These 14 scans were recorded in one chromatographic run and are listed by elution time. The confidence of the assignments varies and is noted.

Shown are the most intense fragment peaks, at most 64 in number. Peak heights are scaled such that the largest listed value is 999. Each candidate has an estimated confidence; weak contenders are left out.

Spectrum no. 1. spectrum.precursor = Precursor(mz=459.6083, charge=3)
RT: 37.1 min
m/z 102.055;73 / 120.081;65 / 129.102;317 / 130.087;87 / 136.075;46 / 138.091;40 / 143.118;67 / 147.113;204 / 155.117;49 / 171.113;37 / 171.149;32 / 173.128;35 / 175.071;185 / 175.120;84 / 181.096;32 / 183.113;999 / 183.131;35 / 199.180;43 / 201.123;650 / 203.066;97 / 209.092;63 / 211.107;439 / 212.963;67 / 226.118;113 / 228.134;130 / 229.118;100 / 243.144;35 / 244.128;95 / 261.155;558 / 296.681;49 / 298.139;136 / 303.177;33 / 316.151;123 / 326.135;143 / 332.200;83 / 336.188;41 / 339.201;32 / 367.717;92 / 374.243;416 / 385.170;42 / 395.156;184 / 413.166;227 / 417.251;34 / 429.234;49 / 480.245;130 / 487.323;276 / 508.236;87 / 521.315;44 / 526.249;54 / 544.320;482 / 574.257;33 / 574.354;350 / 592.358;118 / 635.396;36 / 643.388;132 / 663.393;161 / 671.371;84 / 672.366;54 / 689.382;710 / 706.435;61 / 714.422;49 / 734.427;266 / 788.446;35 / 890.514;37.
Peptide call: RPPVAAAAVGLAQR, 99%
What each peak is:
y1 175.120
y2 303.177
y5 544.320
y6 643.388
y7 714.422
b5 521.315
b6 592.358
b6++ 296.681
b7 663.393
b7++ 332.200
b8 734.427
b8++ 367.717
b9++ 417.251
b10 890.514
b6-H2O 574.354
a7 635.396
a8 706.435
int. AVG 228.134
int. PVAA 339.201

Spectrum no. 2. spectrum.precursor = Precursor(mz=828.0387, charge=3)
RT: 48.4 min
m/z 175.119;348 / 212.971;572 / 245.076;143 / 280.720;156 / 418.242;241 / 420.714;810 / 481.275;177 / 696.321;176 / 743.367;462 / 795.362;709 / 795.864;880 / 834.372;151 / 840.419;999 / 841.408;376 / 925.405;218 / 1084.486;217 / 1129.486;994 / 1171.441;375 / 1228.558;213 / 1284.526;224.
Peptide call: GLNTSHESDDDLLDEPPSPEGTR selected as M+1, 90%
What each peak is:
y1 175.119
y7 743.367
y8 840.419
y8++ 420.714
y10 1084.486
b11 1171.441
b12 1284.526
int. DE 245.076

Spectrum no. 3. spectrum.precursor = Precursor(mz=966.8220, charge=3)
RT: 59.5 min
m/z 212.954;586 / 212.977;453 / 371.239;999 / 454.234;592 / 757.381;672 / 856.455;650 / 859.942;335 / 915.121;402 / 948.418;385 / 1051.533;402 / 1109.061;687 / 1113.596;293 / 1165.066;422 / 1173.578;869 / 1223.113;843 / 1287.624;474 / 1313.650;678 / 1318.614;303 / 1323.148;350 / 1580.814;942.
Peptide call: VGPAEVEN[Deamidated]ALAEHPAVAESAVVSSPDPVR, 85%
What each peak is:
y3 371.239
y7 757.381
y8 856.455
y11 1113.596
y13 1313.650
y16 1580.814
y21++ 1051.533
y22++ 1109.061
y23++ 1173.578
y24++ 1223.113
y25++ 1287.624
y26++ 1323.148
b5 454.234
b13 1318.614
y23-NH3++ 1165.066

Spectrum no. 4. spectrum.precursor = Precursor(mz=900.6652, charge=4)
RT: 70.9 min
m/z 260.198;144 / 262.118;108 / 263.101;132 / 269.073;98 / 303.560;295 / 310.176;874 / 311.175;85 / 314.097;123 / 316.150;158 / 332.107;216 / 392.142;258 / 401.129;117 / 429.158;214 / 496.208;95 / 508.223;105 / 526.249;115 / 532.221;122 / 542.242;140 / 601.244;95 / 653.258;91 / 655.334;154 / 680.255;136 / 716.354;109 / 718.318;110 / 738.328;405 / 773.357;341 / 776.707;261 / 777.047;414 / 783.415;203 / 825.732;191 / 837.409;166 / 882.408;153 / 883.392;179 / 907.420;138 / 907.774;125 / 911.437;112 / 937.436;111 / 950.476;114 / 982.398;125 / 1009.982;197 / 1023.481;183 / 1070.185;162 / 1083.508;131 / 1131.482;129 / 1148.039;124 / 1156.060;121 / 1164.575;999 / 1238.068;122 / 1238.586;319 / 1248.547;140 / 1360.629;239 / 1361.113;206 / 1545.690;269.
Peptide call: SIDDTSNFDEFPESDILKPTVATSNHPDTDYK selected as M+1, 85%
What each peak is:
y2 310.176
y4 526.249
y6 738.328
y11 1248.547
y14 1545.690
y14++ 773.357
y15++ 837.409
y17++ 950.476
y21++ 1164.575
y21+++ 776.707
y22+++ 825.732
b3 316.150
b5 532.221
y21-NH3++ 1156.060
b6-H2O 601.244
int. NF 262.118
int. FD 263.101
int. DDT-H2O 314.097
int. DDT 332.107
int. FDE 392.142
int. PESD 429.158
int. PESDI 542.242
y21+++ isotope 777.047

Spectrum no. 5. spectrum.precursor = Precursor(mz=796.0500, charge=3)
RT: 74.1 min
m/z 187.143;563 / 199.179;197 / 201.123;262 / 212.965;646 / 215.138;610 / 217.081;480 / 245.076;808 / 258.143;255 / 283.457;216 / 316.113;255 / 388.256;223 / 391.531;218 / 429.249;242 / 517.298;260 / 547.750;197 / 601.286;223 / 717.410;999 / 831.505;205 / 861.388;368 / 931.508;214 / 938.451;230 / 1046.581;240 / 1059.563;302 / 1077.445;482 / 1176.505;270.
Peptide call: DEAPYKEEDVYDTLTVELQK selected as M+1, 90%
What each peak is:
y3 388.256
y4 517.298
y6 717.410
y9 1046.581
b2 245.076
b3 316.113
b9 1077.445
b10 1176.505
y2-NH3 258.143
a2 217.081
int. TL-CO 187.143
int. TV 201.123
int. TL 215.138

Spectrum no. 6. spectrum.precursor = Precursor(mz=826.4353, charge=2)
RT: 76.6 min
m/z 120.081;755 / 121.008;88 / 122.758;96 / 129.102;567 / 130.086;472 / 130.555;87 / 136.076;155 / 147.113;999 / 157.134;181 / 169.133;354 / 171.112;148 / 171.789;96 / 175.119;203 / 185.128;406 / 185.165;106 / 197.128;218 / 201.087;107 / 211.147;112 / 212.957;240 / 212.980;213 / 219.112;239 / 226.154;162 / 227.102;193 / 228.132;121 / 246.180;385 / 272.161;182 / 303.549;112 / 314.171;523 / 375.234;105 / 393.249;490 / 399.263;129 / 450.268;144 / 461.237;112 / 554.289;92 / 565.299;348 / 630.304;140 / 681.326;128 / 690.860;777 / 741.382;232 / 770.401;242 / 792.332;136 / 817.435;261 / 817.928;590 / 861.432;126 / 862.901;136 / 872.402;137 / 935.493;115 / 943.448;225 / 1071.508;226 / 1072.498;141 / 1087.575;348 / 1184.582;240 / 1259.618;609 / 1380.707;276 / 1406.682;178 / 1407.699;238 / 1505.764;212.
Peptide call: LGTPVLQALGDGDFVK and a sodium ion in place of a proton (+21.982 Da), position not fixed by the fragments, 90%
What each peak is:
y1 147.113
y2 246.180
y3 393.249
y5 565.299
y8 872.402
y9 943.448
y10 1071.508
y11 1184.582
y13 1380.707
y13++ 690.860
y14++ 741.382
b2 171.112
b3 272.161
b11 1087.575
b13 1259.618
b14 1406.682
b15 1505.764
y1-H2O 129.102
y1-NH3 130.086
b5-H2O 450.268
precursor-H2O++ 817.435
precursor-NH3++ 817.928
int. AL-CO 157.134
int. PV-CO 169.133
int. AL 185.128
int. PV 197.128
immonium F 120.081

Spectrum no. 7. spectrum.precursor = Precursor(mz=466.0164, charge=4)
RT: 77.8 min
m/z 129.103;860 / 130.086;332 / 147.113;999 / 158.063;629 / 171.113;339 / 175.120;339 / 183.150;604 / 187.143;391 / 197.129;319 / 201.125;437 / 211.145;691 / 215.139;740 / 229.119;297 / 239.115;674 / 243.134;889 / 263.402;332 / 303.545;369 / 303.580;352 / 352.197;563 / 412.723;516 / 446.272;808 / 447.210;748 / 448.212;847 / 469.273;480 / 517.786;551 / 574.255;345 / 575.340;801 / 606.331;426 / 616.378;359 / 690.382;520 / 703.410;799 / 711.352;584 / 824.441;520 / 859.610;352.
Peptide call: ELIEVLQPLIAEHQAR selected as M+2, 90%
What each peak is:
y1 175.120
y6 711.352
y7 824.441
y7++ 412.723
y8++ 469.273
y9++ 517.786
b2 243.134
a2 215.139

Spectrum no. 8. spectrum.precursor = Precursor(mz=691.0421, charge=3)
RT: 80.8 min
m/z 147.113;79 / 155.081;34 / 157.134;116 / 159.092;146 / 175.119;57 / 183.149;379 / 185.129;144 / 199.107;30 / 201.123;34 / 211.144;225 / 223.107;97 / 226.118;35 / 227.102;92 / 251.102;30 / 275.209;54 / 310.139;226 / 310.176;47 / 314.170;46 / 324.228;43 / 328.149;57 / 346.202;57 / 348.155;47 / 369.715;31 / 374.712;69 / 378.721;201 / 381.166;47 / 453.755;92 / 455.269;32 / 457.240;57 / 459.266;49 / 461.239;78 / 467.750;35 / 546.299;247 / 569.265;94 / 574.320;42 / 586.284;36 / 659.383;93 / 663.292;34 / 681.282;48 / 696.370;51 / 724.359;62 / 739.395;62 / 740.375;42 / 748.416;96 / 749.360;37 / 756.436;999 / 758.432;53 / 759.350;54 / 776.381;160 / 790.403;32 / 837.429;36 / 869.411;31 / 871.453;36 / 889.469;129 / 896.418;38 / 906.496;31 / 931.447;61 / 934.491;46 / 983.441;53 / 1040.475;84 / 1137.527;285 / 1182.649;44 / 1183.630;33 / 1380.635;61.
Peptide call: IAQ[Deamidated]FLSDIPETVPLSAVNR, 99%
What each peak is:
y1 175.119
y4 459.266
y5 546.299
y6 659.383
y7 756.436
y7++ 378.721
y11 1182.649
b2 185.129
b3 314.170
b4 461.239
b5 574.320
b7 776.381
b8 889.469
y7-H2O++ 369.715
b7-NH3 759.350
b8-H2O 871.453
a2 157.134
int. IP-CO 183.149
int. PE-CO 199.107
int. LS 201.123
int. IP 211.144
int. PE 227.102
int. PET-H2O 310.139
int. PET 328.149
int. AQ[Deamidated]F 348.155

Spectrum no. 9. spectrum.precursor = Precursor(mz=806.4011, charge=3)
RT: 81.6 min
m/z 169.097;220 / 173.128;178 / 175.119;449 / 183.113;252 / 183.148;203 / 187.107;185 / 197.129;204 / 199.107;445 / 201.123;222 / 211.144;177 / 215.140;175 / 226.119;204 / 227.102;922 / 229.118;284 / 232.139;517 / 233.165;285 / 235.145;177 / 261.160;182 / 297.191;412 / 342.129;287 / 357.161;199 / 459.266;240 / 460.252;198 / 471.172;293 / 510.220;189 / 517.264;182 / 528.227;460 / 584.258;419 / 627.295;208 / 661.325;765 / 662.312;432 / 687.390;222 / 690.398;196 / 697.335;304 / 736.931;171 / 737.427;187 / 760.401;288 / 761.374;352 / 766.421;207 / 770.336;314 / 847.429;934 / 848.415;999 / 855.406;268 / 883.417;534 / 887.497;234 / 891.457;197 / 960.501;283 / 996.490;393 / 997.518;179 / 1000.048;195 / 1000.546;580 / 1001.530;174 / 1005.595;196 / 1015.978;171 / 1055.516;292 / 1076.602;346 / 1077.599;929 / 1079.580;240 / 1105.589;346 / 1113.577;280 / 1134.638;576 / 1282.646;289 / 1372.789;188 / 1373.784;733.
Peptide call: KLYWVDSYLNC[Propionamide]LSVSDLN[Deamidated]GR, 45%; alternatively KLYWVDSYLNC[Propionamide]LSVSDLNGR selected as M+1, 40%
The 1 Da shift has two readings: isotope or deamidation.
What each peak is, assuming the first:
y1 175.119
y2 232.139
y4 460.252
y6 662.312
y7 761.374
y8 848.415
b5 690.398
b8 1055.516
b10 1282.646
y15-H2O++ 855.406

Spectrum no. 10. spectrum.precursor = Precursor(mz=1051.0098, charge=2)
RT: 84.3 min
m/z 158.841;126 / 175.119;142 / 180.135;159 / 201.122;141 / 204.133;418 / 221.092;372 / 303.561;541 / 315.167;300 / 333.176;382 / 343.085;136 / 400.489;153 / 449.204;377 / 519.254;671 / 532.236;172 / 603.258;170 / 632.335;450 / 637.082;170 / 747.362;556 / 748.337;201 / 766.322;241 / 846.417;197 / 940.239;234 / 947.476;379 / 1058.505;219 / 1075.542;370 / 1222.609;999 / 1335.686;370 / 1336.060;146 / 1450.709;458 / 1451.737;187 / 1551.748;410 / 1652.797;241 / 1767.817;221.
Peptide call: YGIN[Deamidated]TTDIFQTVDLWEGK, 98%
What each peak is:
y2 204.133
y3 333.176
y4 519.254
y5 632.335
y6 747.362
y7 846.417
y8 947.476
y9 1075.542
y10 1222.609
y11 1335.686
y12 1450.709
y13 1551.748
y14 1652.797
y15 1767.817
b2 221.092
b4 449.204
b7 766.322
y3-H2O 315.167
y9-NH3 1058.505
b5-H2O 532.236
int. TV 201.122

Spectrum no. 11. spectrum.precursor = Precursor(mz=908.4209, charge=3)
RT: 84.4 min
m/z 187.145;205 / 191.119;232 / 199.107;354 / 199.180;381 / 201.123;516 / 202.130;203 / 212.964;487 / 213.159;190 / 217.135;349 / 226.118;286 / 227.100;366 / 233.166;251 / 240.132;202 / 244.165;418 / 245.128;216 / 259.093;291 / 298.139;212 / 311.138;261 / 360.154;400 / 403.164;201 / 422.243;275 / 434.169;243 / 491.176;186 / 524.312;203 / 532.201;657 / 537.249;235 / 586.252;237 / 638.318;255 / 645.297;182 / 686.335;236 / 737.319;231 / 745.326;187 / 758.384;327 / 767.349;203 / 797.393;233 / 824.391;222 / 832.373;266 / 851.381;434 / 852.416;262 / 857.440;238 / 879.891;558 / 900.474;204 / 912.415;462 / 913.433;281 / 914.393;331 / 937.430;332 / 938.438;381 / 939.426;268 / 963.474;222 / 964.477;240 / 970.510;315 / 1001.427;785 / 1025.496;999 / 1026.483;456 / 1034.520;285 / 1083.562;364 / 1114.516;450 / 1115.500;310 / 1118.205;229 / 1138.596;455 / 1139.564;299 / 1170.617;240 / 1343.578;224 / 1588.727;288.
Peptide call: EEYSLDLIPFDGDLLSM[Oxidation]ESEGAFK selected as M+2, 90%
What each peak is:
y4 422.243
y6 638.318
y7 767.349
y8 914.393
y9 1001.427
y10 1114.516
y16++ 879.891
b2 259.093
b8 963.474
y9-CH4SO 937.430
b4-H2O 491.176
b7-H2O 832.373
y9-CH4SO isotope 938.438
b8 isotope 964.477

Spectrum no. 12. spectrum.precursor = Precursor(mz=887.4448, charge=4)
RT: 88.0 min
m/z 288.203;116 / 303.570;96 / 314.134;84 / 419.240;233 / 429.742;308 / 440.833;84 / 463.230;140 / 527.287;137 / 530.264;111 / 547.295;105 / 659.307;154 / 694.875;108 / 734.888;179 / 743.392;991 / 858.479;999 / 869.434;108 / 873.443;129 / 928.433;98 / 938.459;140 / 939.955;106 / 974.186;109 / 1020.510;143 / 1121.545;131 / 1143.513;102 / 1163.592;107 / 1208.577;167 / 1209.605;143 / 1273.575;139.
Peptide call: M[Oxidation]SPVVEPLSWMLGTWLSEPPGAGTFPTLQPFR selected as M+2, 85%
What each peak is:
y3 419.240
y4 547.295
y7 858.479
y7++ 429.742
y10 1163.592
y13++ 694.875
y14++ 743.392
b5 530.264
b6 659.307
b8 869.434
b11 1273.575
y14-NH3++ 734.888
b9-H2O 938.459
int. SEP 314.134

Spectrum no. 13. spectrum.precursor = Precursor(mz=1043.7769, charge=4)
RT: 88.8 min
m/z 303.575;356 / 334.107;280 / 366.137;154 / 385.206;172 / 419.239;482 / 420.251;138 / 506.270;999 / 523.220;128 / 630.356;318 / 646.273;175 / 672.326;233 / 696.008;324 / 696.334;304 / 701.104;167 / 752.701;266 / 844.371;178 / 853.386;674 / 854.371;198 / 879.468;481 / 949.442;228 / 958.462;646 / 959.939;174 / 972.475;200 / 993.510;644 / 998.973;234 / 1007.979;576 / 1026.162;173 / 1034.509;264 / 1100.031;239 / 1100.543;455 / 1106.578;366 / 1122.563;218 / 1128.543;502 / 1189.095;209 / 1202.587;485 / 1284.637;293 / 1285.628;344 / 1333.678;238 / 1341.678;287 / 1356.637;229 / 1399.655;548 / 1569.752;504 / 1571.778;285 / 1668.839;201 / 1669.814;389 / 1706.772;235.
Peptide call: HTYGGSFLYHLNEGEPLVALGFVVGLDYQNPYLSPFR selected as M+2, 90%
What each peak is:
y3 419.239
y4 506.270
y7 879.468
y8 993.510
y10 1284.637
y11 1399.655
y13 1569.752
y14 1668.839
b15++ 853.386
b17++ 958.462
b18++ 1007.979
b18+++ 672.326
b19+++ 696.008
b20++ 1100.031
b21++ 1128.543
b21+++ 752.701
b15-H2O++ 844.371
b17-H2O++ 949.442
b18-H2O++ 998.973
b19-H2O++ 1034.509
int. VGLD 385.206

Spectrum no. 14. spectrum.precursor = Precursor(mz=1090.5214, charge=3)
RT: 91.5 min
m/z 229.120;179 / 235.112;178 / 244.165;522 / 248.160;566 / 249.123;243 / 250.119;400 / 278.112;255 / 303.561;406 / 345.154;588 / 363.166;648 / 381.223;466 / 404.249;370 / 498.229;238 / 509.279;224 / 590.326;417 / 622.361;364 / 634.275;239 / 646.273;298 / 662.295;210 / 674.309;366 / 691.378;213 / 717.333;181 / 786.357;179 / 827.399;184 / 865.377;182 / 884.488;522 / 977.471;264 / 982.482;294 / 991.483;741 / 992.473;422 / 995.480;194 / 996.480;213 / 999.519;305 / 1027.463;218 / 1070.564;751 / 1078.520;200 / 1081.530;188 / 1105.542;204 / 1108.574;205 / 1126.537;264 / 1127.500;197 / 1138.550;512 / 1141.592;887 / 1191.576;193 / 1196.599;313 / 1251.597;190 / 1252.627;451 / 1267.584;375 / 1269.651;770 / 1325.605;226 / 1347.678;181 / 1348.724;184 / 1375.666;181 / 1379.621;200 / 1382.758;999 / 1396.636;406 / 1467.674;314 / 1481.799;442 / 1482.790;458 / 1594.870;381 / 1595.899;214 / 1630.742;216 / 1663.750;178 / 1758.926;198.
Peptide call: FTNYSFDVEEFMYLVLQAADYVLQHPK selected as M+2, 85%
What each peak is:
y2 244.165
y3 381.223
y4 509.279
y5 622.361
y7 884.488
y8 999.519
y9 1070.564
y10 1141.592
y11 1269.651
y12 1382.758
y13 1481.799
y14 1594.870
b2 249.123
b3 363.166
y8-NH3 982.482
y11-NH3 1252.627
y19-H2O++ 1138.550
b3-H2O 345.154
int. NY-CO 250.119
int. NY 278.112
y13 isotope 1482.790

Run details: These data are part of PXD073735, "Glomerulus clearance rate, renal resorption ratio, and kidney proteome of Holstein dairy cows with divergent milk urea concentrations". This sample is of Bos taurus origin. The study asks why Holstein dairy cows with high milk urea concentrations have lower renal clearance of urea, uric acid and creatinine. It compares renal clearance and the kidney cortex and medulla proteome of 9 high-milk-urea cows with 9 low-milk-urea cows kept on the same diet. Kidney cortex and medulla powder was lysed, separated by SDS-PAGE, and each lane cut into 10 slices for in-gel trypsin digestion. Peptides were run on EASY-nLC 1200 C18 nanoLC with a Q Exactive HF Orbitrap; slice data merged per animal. Conditions of this sample: strain: German Holstein; material: kidney cortex and medulla; medium: total mixed ration, 15% crude protein. Proteolysis: trypsin. The measurements were made on Q Exactive HF.